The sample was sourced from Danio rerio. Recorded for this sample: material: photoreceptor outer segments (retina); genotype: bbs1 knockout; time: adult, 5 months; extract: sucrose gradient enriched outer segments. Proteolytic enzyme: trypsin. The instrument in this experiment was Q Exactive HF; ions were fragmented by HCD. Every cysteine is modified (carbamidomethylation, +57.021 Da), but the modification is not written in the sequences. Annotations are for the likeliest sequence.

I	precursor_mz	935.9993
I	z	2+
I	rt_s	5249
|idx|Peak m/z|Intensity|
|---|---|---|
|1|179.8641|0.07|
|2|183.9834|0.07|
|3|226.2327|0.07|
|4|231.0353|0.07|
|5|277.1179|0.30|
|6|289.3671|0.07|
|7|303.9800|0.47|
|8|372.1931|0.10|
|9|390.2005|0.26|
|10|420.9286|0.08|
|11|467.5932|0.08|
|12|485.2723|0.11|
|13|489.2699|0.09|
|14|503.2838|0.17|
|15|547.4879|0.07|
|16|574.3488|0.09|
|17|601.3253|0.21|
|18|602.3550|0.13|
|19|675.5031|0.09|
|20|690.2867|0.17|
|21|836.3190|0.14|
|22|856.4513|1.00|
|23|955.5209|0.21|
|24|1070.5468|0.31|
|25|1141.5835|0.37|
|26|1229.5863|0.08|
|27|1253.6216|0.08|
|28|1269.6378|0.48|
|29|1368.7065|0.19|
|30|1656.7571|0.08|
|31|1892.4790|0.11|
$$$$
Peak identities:
* 601.3253 = y5
* 856.4513 = y8 +PSA
* 955.5209 = y9 +V
* 1070.5468 = y10 +D
* 1141.5835 = y11 +A
* 1269.6378 = y12 +Q
* 1368.7065 = y13 +V
* 277.1179 = b2 +EF
* 390.2005 = b3 +I
* 503.2838 = b4 +L
* 602.3550 = b5 +V
* 372.1931 = b3-H2O
* 485.2723 = b4-H2O
Assignment: EFILVQADVPSAPSIER
Chance of being right: 0.99
Theoretical neutral mass: 1869.9836 Da
Intensity explained: 66%
Cleavages seen: 9 of 16
Protein match: Neural cell adhesion molecule 1a isoform X1 (ncam1a, A0AB32TEP5)
Position in protein: 495-511
Organism: Danio rerio
Residues whose order the peaks leave open: E1-F2, P10-A12, P13-R17